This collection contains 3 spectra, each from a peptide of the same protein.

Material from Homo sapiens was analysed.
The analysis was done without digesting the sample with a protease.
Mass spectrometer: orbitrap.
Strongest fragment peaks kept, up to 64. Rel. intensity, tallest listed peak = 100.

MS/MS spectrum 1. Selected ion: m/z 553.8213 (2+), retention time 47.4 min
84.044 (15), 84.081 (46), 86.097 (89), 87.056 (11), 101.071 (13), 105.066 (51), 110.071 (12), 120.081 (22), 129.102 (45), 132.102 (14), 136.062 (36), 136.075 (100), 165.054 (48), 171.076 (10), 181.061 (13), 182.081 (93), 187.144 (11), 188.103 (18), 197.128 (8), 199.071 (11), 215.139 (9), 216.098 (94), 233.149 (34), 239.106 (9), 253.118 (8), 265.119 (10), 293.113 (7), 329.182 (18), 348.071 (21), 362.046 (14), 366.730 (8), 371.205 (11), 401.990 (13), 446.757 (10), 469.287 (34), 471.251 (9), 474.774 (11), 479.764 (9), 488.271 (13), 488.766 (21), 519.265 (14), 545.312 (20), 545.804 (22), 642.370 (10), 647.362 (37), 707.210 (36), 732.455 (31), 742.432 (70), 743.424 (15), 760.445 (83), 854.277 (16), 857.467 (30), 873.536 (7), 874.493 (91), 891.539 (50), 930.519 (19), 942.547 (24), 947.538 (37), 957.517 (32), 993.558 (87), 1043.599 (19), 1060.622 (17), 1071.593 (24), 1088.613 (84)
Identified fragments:
y1	132.102
y2	233.149
y7	891.539
b2	216.098
b4	519.265
b5	647.362
b6	760.445
b7	874.493
b8^2+	488.271
y2-18	215.139
y3-18	329.182
y7-18	873.536
b2-17	199.071
b6-18	742.432
b6-17	743.424
b7-17	857.467
b8-18	957.517
a2	188.103
a6	732.455
Q-17 immonium	84.044
K-17 immonium	84.081
L/I immonium	86.097
N immonium	87.056
Q immonium	101.071
F immonium	120.081
Candidates:
1. SQFRKINTL	almost certain

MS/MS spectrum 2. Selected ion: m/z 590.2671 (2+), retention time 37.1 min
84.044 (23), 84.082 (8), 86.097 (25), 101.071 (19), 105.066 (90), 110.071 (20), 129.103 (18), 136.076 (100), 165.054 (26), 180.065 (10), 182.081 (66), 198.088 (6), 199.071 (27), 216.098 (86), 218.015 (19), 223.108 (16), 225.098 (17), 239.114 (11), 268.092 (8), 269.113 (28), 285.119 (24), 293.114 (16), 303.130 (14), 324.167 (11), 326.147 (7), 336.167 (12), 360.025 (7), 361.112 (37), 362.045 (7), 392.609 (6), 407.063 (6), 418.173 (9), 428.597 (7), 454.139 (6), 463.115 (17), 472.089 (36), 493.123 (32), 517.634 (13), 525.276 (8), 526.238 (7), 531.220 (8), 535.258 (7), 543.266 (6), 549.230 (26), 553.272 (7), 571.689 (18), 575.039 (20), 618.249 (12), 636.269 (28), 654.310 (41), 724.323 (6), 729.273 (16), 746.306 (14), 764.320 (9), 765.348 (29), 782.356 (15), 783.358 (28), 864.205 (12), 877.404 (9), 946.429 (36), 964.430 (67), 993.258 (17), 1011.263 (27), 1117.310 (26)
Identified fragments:
y1	182.081
y4	549.230
y6	764.320
y7	877.404
y8	964.430
b2	216.098
b3	303.130
y2-18	293.114
y4-18	531.220
y5-18	618.249
y6-18	746.306
y8-18	946.429
b2-18	198.088
b2-17	199.071
b3-18	285.119
SH internal	225.098
HT internal	239.114
SHT internal	326.147
E-18 immonium	84.044
L/I immonium	86.097
Q immonium	101.071
H immonium	110.071
Y immonium	136.076
Candidates:
1. SQSLQSHTEY	almost certain

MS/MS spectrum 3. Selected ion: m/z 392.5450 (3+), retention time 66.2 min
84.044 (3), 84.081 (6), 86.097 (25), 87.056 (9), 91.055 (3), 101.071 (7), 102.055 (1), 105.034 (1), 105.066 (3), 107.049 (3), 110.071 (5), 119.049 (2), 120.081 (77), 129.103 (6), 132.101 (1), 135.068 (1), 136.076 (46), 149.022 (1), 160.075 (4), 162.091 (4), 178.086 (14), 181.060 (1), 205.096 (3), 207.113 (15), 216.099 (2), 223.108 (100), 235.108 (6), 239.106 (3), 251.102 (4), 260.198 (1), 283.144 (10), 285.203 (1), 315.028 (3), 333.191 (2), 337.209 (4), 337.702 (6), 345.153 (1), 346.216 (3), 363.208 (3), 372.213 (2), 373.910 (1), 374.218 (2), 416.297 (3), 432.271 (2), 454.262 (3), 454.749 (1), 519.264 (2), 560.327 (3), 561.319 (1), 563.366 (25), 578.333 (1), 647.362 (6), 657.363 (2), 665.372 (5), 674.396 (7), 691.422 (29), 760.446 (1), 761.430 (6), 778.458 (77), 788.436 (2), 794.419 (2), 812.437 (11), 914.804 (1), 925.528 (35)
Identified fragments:
y1	132.101
y2	260.198
y3	416.297
y4	563.366
y5	691.422
y5^2+	346.216
y6	778.458
y7	925.528
b2	251.102
y5-17	674.396
y5-17^2+	337.702
y6-18	760.446
y6-17	761.430
y7-18^2+	454.262
y7-17^2+	454.749
a2	223.108
FS-28 internal	207.113
SQ internal	216.099
FS internal	235.108
RK internal	285.203
FRK internal	432.271
SQFR internal	519.264
QFRK internal	560.327
Q-17 immonium	84.044
K-17 immonium	84.081
L/I immonium	86.097
Q immonium	101.071
F immonium	120.081
Y immonium	136.076
Candidates:
1. SYFSQFRKI	almost certain

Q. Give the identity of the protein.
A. PX domain-containing protein kinase-like protein (PXK, Q7Z7A4).

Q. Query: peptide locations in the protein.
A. SQSLQSHTEY (27-36), SYFSQFRKI (319-327), SQFRKINTL (322-330).

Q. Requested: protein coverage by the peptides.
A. 22 of 578 residues covered (4%).